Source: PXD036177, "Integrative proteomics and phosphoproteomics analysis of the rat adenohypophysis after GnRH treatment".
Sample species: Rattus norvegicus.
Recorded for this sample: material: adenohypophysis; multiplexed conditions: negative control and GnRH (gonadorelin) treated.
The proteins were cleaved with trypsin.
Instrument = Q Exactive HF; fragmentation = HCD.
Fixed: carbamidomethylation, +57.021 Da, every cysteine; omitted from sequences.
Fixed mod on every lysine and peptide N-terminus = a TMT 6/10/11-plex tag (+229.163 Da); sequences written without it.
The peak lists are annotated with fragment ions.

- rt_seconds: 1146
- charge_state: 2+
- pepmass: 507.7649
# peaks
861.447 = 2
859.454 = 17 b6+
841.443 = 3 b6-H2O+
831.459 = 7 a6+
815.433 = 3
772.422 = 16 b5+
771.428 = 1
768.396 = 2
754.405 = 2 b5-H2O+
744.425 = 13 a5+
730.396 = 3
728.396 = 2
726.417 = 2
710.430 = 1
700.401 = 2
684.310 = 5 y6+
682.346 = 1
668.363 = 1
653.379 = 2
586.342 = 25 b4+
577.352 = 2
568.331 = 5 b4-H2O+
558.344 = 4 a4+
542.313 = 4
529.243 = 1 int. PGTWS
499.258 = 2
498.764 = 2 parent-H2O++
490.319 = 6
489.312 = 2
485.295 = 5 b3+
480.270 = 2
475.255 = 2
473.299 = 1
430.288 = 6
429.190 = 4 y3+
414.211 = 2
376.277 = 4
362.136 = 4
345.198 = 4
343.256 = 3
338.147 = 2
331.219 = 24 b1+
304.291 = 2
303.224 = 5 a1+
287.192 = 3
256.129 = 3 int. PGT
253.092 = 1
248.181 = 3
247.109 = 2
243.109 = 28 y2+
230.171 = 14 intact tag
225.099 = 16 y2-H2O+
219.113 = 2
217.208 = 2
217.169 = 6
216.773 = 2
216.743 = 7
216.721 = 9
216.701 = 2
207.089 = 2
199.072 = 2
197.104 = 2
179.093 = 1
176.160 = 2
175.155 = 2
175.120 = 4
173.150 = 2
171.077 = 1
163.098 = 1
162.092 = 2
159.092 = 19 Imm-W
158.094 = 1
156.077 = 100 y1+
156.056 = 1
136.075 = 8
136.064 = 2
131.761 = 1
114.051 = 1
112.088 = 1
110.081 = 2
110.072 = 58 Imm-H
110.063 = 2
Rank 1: TPGTWSH (90%)
Chemical formula: C43[13C]4H68N11[15N]O13
Calculated mass: 1013.5133 Da
Precursor mass error: +1.9 ppm
Share of listed intensity explained: 72%
Backbone bonds with an ion: 5 of 6
Source protein: Aspartate aminotransferase, cytoplasmic (Got1, P13221)
Residues: 347-353
Measured neutral mass: 1013.515 Da
Cleavage: one end was not made by the enzyme